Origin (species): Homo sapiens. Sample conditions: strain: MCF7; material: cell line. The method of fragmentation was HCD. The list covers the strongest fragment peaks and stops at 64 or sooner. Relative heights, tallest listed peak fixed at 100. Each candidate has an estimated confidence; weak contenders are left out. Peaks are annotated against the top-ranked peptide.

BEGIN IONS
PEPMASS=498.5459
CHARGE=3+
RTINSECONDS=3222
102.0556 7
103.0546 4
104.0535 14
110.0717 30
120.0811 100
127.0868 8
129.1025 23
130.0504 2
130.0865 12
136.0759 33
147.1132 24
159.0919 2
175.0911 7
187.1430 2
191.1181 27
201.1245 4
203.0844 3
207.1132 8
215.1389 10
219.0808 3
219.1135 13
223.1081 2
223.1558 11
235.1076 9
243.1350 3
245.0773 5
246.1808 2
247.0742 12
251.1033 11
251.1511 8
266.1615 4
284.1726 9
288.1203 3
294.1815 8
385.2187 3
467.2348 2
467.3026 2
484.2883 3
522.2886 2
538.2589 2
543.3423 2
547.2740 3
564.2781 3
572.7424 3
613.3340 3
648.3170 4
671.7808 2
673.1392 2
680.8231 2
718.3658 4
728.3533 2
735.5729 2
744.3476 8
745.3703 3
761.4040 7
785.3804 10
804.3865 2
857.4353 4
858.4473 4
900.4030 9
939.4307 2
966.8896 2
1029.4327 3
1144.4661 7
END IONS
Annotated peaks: [(102.0556, "Imm-E"), (104.0535, "Imm-M"), (110.0717, "Imm-H"), (120.0811, "Imm-F"), (129.1025, "y1-H2O"), (130.0865, "y1-NH3"), (147.1132, "y1"), (175.0911, "int(AM-CO)"), (191.1181, "a2"), (201.1245, "int(SI)"), (203.0844, "int(AM)"), (219.0808, "int(MD-CO)"), (219.1135, "b2"), (223.1558, "int(IH-CO)"), (245.0773, "int(DE)"), (247.0742, "int(MD)"), (251.1511, "int(IH)"), (266.1615, "y2-H2O"), (284.1726, "y2"), (484.2883, "y4"), (572.7424, "y10^2"), (613.3340, "y5"), (728.3533, "y6"), (785.3804, "y7"), (900.4030, "y8")]
Top candidate: FAMDEDGDESIHK (prob. 99%)
Error: +1.2 ppm | Matched intensity: 65% | Cleavages seen: 9 of 12 | Protein match: RNA-binding protein 8A (RBM8A, Q9Y5S9) | Species: Homo sapiens | Order not fixed by the main ion series: F1-A2, D4-E5, S10-I11